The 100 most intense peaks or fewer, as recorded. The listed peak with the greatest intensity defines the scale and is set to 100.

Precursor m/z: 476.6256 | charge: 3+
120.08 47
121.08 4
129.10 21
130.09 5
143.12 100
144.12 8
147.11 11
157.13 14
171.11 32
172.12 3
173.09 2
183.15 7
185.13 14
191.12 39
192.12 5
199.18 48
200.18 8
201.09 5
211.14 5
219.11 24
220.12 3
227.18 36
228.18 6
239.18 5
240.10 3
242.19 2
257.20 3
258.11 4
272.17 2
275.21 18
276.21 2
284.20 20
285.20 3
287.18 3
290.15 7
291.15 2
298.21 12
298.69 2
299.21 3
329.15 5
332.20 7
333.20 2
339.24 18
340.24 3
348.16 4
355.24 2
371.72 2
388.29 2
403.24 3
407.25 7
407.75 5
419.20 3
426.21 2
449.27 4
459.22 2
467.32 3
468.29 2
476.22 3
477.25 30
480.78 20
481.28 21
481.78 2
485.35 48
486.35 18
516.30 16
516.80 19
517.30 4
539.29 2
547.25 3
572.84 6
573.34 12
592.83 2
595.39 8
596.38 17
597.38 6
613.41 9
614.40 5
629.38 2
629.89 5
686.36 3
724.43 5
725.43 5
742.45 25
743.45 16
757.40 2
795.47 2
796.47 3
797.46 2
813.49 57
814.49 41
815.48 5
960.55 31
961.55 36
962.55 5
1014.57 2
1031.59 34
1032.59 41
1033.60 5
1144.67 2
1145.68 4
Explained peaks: [(147.11, "y1 +K"), (275.21, "y2 +K"), (388.29, "y3 +I"), (485.35, "y4 +P"), (613.41, "y5 +Q"), (742.45, "y6 +E"), (371.72, "y6^2"), (813.49, "y7 +A"), (407.25, "y7^2"), (960.55, "y8 +F"), (480.78, "y8^2"), (1031.59, "y9 +A"), (516.30, "y9^2"), (1144.67, "y10 +L"), (572.84, "y10^2"), (629.38, "y11^2 +L"), (171.11, "b2 +GL"), (284.20, "b3 +L"), (129.10, "y1-H2O"), (130.09, "y1-NH3"), (257.20, "y2-H2O"), (596.38, "y5-NH3"), (298.69, "y5-NH3^2"), (724.43, "y6-H2O"), (725.43, "y6-NH3"), (795.47, "y7-H2O"), (796.47, "y7-NH3"), (1014.57, "y9-NH3"), (797.46, "b8-H2O"), (143.12, "a2"), (157.13, "int LA-CO"), (173.09, "int AE-CO"), (183.15, "int PI-CO"), (185.13, "int LA"), (191.12, "int AF-CO"), (199.18, "int LL-CO"), (201.09, "int AE"), (211.14, "int PI"), (219.11, "int AF"), (227.18, "int LL"), (240.10, "int EQ-H2O"), (242.19, "int IK"), (258.11, "int EQ"), (290.15, "int AFA"), (298.21, "int LLA"), (329.15, "int AEQ"), (332.20, "int LAF"), (339.24, "int PIK"), (348.16, "int FAE"), (403.24, "int LAFA"), (419.20, "int AFAE"), (476.22, "int FAEQ"), (120.08, "Imm-F"), (121.08, "Imm-F 13C"), (144.12, "a2 13C"), (172.12, "b2 13C"), (192.12, "int AF-CO 13C"), (200.18, "int LL-CO 13C"), (220.12, "int AF 13C"), (228.18, "int LL 13C"), (276.21, "y2 13C"), (285.20, "b3 13C"), (291.15, "int AFA 13C"), (333.20, "int LAF 13C"), (340.24, "int PIK 13C"), (407.75, "y7^2 13C"), (481.28, "y8^2 13C"), (481.78, "y8^2 13C2"), (486.35, "y4 13C"), (516.80, "y9^2 13C"), (517.30, "y9^2 13C2"), (597.38, "y5-NH3 13C"), (743.45, "y6 13C"), (814.49, "y7 13C"), (815.48, "y7 13C2"), (961.55, "y8 13C"), (962.55, "y8 13C2"), (1032.59, "y9 13C"), (1033.60, "y9 13C2")]
Best candidate: GLLLAFAEQPIKK (almost certain)
Formula: C68H114N16O17 | Calculated mass: 1426.8548 Da | Error: +0.1 ppm | Matched intensity: 91% | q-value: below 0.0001 | Organism: Mus musculus

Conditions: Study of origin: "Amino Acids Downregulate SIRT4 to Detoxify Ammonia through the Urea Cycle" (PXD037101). The sample was prepared from Mus musculus. The study asks how amino acids regulate ammonia removal and shows that SIRT4 removes lysine carbamylation from ornithine transcarbamylase (OTC K307) to inactivate it. These two runs are carbamyl-lysine-enriched peptide analyses of mouse liver, used to screen for carbamylated proteins. Recorded for this sample: material: liver; extract: carbamyl-lysine peptide immunoenrichment. Enzyme used for proteolysis: trypsin. Fragmentation was carried out by HCD, with Orbitrap Fusion Lumos as the instrument.